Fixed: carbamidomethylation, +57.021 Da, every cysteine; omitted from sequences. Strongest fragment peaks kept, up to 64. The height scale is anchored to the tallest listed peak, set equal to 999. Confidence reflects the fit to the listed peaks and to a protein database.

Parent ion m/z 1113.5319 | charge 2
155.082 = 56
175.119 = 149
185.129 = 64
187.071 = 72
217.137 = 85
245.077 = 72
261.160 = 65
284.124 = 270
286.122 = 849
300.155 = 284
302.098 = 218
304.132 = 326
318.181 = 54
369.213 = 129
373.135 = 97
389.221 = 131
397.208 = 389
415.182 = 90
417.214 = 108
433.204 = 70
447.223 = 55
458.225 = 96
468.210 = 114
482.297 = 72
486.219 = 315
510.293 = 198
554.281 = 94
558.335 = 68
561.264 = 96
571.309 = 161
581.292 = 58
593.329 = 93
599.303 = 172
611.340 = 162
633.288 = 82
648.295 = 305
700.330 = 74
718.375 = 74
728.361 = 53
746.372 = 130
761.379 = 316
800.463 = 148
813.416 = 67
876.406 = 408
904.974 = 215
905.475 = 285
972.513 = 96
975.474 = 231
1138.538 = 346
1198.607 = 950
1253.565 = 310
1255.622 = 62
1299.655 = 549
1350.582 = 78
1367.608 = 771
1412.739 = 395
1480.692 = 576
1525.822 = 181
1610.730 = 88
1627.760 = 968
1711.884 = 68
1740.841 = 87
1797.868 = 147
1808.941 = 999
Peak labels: 175.119: y1, 433.204: y3, 561.264: y4, 648.295: y5, 761.379: y6, 876.406: y7, 975.474: y8, 1138.538: y9, 1253.565: y10, 1367.608: y11, 1480.692: y12, 1627.760: y13, 1740.841: y14, 1797.868: y15, 185.129: b2, 300.155: b3, 486.219: b5, 599.303: b6, 746.372: b7, 1350.582: y11-NH3, 1610.730: y13-NH3, 468.210: b5-H2O, 581.292: b6-H2O, 728.361: b7-H2O, 458.225: a5, 571.309: a6, 718.375: a7, 187.071: internal-AD, 245.077: internal-DE, 261.160: internal-IF, 302.098: internal-DEG, 318.181: internal-GIF, 373.135: internal-ADEG, 415.182: internal-DEGI, 447.223: internal-EGIF
Call: LADEGIFLNDYVDLSQEER (99%)
Mods: none
Mass error: +0.2 ppm
Share of listed intensity explained: 50%
Bond coverage: 16 of 18
Protein's organism: Synechocystis sp.
Stretches of unproven order: L1-A2
Likely co-fragmented peptide: ATMIPGEIITPEGDIELNVGR [z=2] - 304.132: b3, 417.214: b4, 558.335: y5, 700.330: b7, 800.463: y7, 813.416: b8, 972.513: y9, 1198.607: y11, 1299.655: y12, 1412.739: y13, 1525.822: y14, 1711.884: y16, 1808.941: y17

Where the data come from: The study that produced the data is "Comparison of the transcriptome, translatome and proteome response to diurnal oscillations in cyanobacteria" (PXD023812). The biological material was derived from Synechocystis sp. PCC 6803 substr. GT-I. Sample conditions: strain: PCC 6803 substrain GT-I; material: cells; medium: BG-11; setting: turbidostat photobioreactor, artificial day-night light regime, 7% CO2. The sample was digested using trypsin. MS instrument: Q Exactive HF | fragmentation: HCD.